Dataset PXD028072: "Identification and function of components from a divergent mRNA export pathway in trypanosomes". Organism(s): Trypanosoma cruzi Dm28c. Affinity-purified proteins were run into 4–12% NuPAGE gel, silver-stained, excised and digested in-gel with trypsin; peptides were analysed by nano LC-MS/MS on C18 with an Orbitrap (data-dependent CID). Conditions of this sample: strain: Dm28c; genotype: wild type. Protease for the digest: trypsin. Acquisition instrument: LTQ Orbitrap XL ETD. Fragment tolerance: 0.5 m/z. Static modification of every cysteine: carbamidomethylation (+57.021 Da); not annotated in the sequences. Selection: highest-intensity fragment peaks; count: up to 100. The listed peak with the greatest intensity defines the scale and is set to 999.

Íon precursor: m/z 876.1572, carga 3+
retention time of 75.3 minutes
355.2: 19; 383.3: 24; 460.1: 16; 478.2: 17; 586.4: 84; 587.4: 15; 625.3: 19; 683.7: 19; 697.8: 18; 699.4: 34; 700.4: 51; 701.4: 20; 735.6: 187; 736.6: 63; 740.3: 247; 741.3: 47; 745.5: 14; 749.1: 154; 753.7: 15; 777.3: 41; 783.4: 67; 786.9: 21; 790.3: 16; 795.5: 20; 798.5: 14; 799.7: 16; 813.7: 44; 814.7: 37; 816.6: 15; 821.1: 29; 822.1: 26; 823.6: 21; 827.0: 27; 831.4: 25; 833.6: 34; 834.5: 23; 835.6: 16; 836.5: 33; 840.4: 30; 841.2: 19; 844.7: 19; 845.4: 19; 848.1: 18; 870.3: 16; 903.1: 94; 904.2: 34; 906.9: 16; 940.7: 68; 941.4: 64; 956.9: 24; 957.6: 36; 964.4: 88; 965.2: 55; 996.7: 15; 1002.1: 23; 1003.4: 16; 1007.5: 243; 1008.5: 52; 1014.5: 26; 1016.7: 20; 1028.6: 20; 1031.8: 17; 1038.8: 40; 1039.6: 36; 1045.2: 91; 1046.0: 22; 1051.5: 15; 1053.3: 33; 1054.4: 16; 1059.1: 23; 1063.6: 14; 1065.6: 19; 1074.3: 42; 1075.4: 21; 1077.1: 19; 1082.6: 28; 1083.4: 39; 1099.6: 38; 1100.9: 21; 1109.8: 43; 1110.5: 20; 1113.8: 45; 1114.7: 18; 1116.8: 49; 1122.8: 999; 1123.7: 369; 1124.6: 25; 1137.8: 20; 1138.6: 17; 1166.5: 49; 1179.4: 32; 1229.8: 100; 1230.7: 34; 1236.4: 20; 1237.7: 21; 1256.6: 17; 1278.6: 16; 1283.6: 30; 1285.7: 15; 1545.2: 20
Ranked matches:
- APTLPAYTDELLLEASKLPLTLEK | very strong, 99%
Modifications: none
Calculated mass: 2625.4517 Da
Precursor mass error: -0.7 ppm
Cleavages seen: 8 of 23
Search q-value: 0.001
Species: Trypanosoma cruzi
Measured neutral mass: 2625.450 Da
Order not fixed by the main ion series: A1-P2, Y7-E14, S16-L18, P19-K24
Ion assignments:
y6	700.4
y9	1028.6
y10	1099.6
y18 2+	1038.8
y19 2+	1074.3
y20 2+	1122.8
y20 3+	749.1
y21 2+	1179.4
y22 2+	1229.8
b4	383.3
b18 2+	964.4
y5-NH3	586.4
y5-NH3 M+1	587.4
y6 M+1	701.4